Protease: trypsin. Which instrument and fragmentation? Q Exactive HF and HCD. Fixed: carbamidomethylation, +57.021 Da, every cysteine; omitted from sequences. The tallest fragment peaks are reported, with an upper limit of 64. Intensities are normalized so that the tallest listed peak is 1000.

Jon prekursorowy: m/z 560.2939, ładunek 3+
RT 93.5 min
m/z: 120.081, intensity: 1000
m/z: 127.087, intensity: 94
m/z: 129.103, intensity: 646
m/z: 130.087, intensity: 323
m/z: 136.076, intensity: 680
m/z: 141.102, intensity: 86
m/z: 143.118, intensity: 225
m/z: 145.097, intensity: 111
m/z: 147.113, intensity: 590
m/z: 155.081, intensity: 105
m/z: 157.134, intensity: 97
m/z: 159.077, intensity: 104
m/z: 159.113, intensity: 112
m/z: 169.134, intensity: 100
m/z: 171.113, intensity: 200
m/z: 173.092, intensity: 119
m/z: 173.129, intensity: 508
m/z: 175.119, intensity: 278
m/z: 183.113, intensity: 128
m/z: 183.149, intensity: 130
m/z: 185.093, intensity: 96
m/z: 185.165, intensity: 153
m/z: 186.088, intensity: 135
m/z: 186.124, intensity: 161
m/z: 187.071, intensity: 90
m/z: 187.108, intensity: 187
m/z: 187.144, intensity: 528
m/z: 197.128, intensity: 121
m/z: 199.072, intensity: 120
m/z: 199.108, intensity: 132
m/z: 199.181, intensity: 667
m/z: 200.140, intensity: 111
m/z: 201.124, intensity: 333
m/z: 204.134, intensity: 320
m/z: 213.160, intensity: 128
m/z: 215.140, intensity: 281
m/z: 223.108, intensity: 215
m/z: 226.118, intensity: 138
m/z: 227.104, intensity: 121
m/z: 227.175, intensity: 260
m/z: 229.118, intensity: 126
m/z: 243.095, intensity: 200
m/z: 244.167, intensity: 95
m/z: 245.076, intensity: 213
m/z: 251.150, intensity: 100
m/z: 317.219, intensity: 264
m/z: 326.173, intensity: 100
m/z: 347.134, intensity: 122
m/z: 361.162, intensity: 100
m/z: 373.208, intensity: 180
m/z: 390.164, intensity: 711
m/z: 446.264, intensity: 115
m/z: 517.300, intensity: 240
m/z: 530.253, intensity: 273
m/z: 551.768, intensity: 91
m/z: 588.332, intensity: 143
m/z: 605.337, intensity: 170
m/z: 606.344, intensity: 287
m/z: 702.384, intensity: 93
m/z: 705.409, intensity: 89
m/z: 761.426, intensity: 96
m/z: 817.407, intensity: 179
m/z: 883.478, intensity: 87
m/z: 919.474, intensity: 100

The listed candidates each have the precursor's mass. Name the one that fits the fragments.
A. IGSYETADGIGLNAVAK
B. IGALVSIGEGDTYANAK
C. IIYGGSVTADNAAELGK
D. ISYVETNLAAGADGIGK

The answer is IIYGGSVTADNAAELGK, option C. b and y ions matched: 4 for A, 2 for B, 10 for C and 5 for D.

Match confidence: secure, 99%
What each peak is: 147.113 [y1], 204.134 [y2], 317.219 [y3], 159.113 [y3(2+)], 446.264 [y4], 517.300 [y5], 588.332 [y6], 702.384 [y7], 817.407 [y8], 227.175 [b2], 129.103 [y1-H2O], 130.087 [y1-NH3], 186.124 [y2-H2O], 187.108 [y2-NH3], 199.181 [a2], 136.076 [imm(Y)]